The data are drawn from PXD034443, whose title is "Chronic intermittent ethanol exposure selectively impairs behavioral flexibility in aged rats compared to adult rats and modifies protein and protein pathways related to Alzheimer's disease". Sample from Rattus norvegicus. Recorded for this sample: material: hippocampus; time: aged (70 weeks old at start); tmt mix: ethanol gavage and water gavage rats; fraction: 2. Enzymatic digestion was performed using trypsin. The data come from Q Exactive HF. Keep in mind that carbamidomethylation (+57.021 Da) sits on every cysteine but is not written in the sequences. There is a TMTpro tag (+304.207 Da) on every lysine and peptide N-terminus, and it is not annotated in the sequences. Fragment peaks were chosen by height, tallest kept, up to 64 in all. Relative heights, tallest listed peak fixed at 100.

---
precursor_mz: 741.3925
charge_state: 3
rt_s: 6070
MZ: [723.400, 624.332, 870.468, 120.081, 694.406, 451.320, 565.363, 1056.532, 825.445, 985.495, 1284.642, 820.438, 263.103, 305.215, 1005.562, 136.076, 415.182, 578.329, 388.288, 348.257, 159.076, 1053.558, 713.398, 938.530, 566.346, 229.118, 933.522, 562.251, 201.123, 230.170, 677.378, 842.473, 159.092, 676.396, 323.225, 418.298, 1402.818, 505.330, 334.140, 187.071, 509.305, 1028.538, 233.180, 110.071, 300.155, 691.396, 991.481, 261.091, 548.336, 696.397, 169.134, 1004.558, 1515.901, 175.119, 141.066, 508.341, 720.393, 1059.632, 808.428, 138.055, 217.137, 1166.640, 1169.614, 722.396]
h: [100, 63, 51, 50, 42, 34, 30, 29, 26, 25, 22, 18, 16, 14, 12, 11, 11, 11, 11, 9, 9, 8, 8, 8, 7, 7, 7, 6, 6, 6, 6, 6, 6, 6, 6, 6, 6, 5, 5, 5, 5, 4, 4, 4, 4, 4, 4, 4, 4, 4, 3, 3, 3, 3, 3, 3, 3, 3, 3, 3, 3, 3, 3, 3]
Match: GFDVFN[Deamidated]ALDLMENK
Match confidence: firm
Could also be: -
Mods: deamidation on N6; Chemical formula: C88[13C]14H158N18[15N]4O30S; Backbone bonds with an ion: 12 of 13
Matched peaks:
| m/z | ion |
|---|---|
| 723.400 | b4 |
| 624.332 | b3 |
| 870.468 | b5 |
| 120.081 | imm(F) |
| 694.406 | y3 |
| 451.320 | y1 |
| 565.363 | y2 |
| 1056.532 | b7 |
| 825.445 | y4 |
| 985.495 | b6 |
| 1284.642 | b9 |
| 263.103 | FD internal |
| 305.215 | cleaved tag |
| 415.182 | N[Deamidated]ALD internal |
| 159.076 | N[Deamidated]A-CO internal |
| 1053.558 | y6 |
| 938.530 | y5 |
| 229.118 | LD internal |
| 201.123 | LD-CO internal |
| 677.378 | y3-NH3 |
| 842.473 | a5 |
| 676.396 | y3-H2O |
| 334.140 | FN[Deamidated]A internal |
| 187.071 | N[Deamidated]A internal |
| 509.305 | b2 |
| 1028.538 | a7 |
| 300.155 | N[Deamidated]AL internal |
| 261.091 | ME internal |
| 548.336 | y2-NH3 |
| 1166.640 | y7 |
| 1169.614 | b8 |